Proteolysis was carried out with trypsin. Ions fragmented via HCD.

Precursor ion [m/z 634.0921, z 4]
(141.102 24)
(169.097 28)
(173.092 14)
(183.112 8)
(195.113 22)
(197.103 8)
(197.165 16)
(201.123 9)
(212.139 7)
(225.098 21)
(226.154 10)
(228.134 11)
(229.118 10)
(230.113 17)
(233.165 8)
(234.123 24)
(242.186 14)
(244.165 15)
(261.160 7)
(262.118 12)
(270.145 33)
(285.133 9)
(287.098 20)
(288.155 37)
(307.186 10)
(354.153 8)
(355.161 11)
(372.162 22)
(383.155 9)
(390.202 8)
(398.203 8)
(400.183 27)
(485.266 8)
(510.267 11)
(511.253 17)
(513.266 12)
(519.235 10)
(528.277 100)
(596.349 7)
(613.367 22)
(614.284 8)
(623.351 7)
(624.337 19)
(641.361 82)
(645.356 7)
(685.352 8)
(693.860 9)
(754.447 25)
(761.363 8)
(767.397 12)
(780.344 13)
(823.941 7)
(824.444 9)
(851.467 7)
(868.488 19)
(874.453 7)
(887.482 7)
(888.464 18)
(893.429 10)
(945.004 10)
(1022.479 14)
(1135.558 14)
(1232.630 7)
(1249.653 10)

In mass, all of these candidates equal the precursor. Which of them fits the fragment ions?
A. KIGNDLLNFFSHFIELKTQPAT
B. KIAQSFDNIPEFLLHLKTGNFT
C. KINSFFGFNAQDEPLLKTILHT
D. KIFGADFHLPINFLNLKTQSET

Best fit: A
A count of matched b and y ions gives 14 for A, 1 for B, 2 for C and 2 for D.

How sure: very high
Labelled peaks:
528.28  b5
641.36  b6
288.16  y3
270.15  y3-H2O
169.10  internal-PA
400.18  internal-IGND
754.45  b7
234.12  internal-NF-CO
141.10  b3-H2O++
613.37  a6
225.10  internal-SH
287.10  internal-GND
624.34  b6-NH3
868.49  b8
888.46  b15++
511.25  b5-NH3
230.11  internal-TQ
242.19  b2
173.09  y2-H2O
767.40  b13++
262.12  internal-NF
228.13  internal-LN
510.27  b5-H2O
519.24  internal-FFSH
945.00  b16++
1249.65  b11
229.12  internal-DL
201.12  internal-DL-CO
285.13  internal-HF
824.44  b14++ 13C
693.86  b12++
233.17  internal-FI-CO
390.20  internal-FIE
398.20  y4-H2O
685.35  b12-NH3++
197.10  internal-SH-CO
823.94  b14++
623.35  b6-H2O
645.36  y6
851.47  b8-NH3
261.16  internal-FI
887.48  y8
1232.63  b11-NH3